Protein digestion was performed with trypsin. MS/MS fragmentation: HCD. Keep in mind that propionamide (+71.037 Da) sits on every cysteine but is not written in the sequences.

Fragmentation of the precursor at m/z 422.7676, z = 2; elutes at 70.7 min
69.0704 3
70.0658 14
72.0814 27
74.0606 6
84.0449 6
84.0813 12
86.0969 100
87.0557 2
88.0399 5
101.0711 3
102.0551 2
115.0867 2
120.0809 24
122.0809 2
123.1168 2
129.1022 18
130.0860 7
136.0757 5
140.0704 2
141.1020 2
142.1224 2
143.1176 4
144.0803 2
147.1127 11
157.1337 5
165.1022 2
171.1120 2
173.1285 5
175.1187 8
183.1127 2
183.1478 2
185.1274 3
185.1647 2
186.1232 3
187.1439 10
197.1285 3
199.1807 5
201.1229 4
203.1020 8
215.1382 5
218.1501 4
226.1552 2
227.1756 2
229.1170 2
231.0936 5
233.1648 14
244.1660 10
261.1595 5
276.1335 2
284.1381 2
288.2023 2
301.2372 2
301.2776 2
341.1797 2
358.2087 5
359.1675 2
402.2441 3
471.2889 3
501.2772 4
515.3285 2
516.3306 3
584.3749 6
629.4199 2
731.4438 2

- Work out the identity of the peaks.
  147.11 (y1), 244.17 (y2), 358.21 (y3), 471.29 (y4), 584.37 (y5), 731.44 (y6), 261.16 (b2), 129.10 (y1-H2O), 130.09 (y1-NH3), 226.16 (y2-H2O), 341.18 (y3-NH3), 233.16 (a2), 199.18 (internal LI-CO), 227.18 (internal LI), 70.07 (immonium P), 84.08 (immonium K-NH3), 86.10 (immonium L/I), 87.06 (immonium N), 120.08 (immonium F)

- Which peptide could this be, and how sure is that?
    IFLINPK [0.99]

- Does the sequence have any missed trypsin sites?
  No site was missed.

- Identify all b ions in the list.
  b2.

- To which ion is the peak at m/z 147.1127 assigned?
  m/z 147.1127 = y1; the last residue (K), charge 1+.